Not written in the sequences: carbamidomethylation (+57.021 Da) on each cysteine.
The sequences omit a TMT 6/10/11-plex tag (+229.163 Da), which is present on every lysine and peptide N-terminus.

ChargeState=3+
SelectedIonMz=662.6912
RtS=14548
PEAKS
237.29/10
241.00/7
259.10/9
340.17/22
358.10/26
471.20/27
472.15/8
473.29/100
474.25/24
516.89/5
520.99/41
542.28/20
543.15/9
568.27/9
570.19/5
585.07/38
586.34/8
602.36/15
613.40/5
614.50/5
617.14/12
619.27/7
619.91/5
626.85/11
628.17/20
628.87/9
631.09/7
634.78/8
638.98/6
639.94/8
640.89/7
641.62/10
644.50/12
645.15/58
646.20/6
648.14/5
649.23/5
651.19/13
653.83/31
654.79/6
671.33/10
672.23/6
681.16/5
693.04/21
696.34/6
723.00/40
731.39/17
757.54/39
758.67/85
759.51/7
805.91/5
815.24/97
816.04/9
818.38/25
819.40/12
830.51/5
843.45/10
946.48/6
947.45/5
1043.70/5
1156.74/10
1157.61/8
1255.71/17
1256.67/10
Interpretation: QDEESQDPPELLK
Assignment confidence: very low, 35%
Could also be: AGAQEGAERGVSAIRER - very low, 10%
The evidence is split between these peptides.
Fragment ions for the first candidate: 237.29 -> b(2)^2+; 358.10 -> b(1); 473.29 -> b(2); 474.25 -> b(2) M+1; 520.99 -> y(7)^2+; 585.07 -> y(8)^2+; 602.36 -> y(3) or b(3); 628.17 -> b(9)^2+ or y(9)^2+; 693.04 -> y(10)^2+ or b(10)^2+; 731.39 -> b(4) or y(4); 757.54 -> y(11)^2+; 815.24 -> y(12)^2+; 818.38 -> b(5); 819.40 -> b(5) M+1; 946.48 -> b(6); 1255.71 -> y(9) or b(9)

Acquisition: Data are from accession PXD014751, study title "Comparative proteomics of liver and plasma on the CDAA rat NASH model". Source species: Rattus norvegicus. Sample conditions: strain: Han Wistar (RjHan:WI); time: 12 weeks on diet; diet: CDAA and CSAA animals mixed in one TMT plex. Proteins were proteolysed with trypsin. Instrument: Orbitrap Fusion Lumos; fragmentation: CID. The fragment scans are low resolution (about ±0.5 m/z).